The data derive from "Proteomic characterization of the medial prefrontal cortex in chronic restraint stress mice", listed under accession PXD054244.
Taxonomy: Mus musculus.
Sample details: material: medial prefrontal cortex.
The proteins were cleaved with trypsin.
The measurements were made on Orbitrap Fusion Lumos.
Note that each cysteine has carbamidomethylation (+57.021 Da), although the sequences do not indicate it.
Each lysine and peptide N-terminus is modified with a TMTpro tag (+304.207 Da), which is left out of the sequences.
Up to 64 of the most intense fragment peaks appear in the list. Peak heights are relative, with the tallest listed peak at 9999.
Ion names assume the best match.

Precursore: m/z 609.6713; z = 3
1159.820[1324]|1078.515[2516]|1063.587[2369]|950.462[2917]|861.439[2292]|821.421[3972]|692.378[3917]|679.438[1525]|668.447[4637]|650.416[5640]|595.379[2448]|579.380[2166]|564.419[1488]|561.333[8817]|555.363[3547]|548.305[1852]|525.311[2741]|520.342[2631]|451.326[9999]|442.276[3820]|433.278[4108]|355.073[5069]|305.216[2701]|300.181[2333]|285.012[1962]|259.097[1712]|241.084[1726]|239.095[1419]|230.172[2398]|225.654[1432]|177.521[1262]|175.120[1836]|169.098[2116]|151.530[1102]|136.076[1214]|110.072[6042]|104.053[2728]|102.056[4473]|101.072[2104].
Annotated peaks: y(1) (451.326), y(2) (579.380), y(3) (650.416), b(1) (433.278), b(2) (561.333), b(3) (692.378), b(4) (821.421), b(5) (950.462), b(6) (1078.515), immonium Q (101.072), immonium E (102.056), immonium M (104.053), intact tag (305.216)
Ranking:
1) QQMEEQVAQK, 0.99
Mods: only the fixed ones
Formula: C65[13C]14H133N17[15N]4O25S
Calculated monoisotopic mass: 1825.9853 Da
Precursor error: +3.7 ppm
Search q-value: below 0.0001
Source protein: Switch-associated protein 70 (Swap70, Q6A028)
Protein positions: 399-408